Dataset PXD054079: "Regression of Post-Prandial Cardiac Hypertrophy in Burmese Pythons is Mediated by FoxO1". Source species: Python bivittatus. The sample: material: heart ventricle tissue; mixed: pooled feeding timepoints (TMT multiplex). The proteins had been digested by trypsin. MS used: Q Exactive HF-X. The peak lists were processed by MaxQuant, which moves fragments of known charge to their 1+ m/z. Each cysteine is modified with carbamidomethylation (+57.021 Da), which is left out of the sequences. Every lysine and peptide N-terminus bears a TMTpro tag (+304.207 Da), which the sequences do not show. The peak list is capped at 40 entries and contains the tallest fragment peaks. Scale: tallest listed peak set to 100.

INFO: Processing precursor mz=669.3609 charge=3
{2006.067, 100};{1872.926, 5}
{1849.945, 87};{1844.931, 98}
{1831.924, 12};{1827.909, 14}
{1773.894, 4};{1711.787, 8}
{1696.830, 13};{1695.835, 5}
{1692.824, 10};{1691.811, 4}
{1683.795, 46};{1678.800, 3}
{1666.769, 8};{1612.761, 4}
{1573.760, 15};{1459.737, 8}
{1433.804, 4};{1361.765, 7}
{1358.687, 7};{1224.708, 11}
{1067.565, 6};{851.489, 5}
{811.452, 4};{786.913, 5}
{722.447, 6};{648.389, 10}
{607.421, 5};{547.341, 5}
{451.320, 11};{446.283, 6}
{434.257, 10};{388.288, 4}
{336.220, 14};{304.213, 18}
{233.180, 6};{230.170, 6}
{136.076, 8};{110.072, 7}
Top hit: ELTYQSEEDRK
Estimated confidence: confident
Modified residues: only the fixed ones; Chemical formula: C74[13C]14H142N18[15N]4O30; Precursor mass error: -0.2 ppm; Explained intensity: 34%; Bond coverage: 9 of 10
Fragment annotation:
- Y immonium, 136.08
- y2++, 304.21
- b1, 434.26
- y1, 451.32
- b2, 547.34
- y2, 607.42
- b3, 648.39
- y3, 722.45
- y10++, 786.91
- b4, 811.45
- y4, 851.49
- y6, 1067.57
- y8, 1358.69
- y9, 1459.74
- precursor, 2006.07